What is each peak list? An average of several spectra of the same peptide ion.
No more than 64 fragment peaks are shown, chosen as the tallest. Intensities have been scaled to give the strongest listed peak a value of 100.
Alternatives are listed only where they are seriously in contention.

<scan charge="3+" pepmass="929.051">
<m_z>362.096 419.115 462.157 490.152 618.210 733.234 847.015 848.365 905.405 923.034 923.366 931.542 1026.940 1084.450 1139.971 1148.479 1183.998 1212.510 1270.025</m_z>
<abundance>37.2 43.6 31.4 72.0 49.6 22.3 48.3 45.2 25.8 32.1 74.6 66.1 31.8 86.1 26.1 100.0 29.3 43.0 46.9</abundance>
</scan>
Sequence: DMDGAQDDELDEEDFKEEQNSVAR [probable, 90%]
Calculated monoisotopic mass: 2784.1304 Da; Bond coverage: 7 of 23; Order not fixed by the main ion series: D1-M2, D8-L10, D11-R24
Matched peaks: 848.365 is y14(2+) | 1026.940 is y17(2+) | 1084.450 is y18(2+) | 1148.479 is y19(2+) | 1183.998 is y20(2+) | 1212.510 is y21(2+) | 1270.025 is y22(2+) | 847.015 is y22(3+) | 362.096 is b3 | 419.115 is b4 | 490.152 is b5 | 618.210 is b6 | 733.234 is b7 | 1139.971 is y19-NH3(2+) | 462.157 is a5 | 923.034 is prec-H2O(3+) | 923.366 is prec-NH3(3+)

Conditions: Biological source: Zea mays. For these spectra the fragmentation method was CID.